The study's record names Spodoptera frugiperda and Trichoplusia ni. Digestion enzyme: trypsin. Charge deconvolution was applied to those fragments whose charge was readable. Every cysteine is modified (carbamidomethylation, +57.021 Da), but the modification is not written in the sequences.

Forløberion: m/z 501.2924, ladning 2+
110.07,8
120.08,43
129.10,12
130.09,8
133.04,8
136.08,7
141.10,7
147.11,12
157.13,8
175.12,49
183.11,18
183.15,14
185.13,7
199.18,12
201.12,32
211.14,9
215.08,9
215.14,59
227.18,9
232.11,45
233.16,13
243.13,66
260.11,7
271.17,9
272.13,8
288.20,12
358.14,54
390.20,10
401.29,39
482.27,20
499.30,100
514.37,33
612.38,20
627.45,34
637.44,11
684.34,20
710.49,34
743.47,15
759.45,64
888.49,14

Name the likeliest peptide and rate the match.
LEFLPLNR
Chance of being right: 0.99
Could also be: -

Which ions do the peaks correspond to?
{"imm. F": 120.08, "y1": 175.12, "int LP-CO": 183.15, "int LP": 211.14, "a2": 215.14, "b2": 243.13, "y2-NH3": 272.13, "b3": 390.20, "y4-NH3": 482.27, "y4": 499.30, "y5": 612.38, "y6": 759.45, "y7": 888.49}

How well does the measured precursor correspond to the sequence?
m/z (calc) = 501.2926; error = -0.3 ppm.

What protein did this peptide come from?
Protein krasavietz (LOC118277949, A0A9R0EQT0, Spodoptera frugiperda), residues 217 to 224 (not unique: other genes encoding it, 2).